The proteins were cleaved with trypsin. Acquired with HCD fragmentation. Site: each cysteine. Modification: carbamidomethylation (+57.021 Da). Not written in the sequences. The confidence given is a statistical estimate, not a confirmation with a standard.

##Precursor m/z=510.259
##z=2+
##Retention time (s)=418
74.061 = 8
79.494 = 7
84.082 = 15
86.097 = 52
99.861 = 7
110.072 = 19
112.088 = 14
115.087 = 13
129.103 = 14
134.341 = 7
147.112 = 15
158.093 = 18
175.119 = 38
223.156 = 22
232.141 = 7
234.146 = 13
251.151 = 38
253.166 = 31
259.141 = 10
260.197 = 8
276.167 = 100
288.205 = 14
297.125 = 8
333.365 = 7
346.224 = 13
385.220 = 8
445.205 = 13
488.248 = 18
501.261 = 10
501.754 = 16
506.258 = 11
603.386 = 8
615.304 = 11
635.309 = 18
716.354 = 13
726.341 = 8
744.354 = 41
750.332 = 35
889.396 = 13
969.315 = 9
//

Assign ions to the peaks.
imm(T) (74.061), imm(L/I) (86.097), imm(R-NH3) (112.088), y1-NH3+ (158.093), y1+ (175.119), b2-NH3+ (253.166), y2-NH3+ (259.141), y2+ (276.167), b3+ (385.220), y7-NH3++ (445.205), y4-H2O+ (488.248), y4+ (506.258), a6+ (716.354), b6-H2O+ (726.341), b6+ (744.354), y6+ (750.332), y7-NH3+ (889.396)

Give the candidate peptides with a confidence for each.
LRDETETR
Est. probability: 99%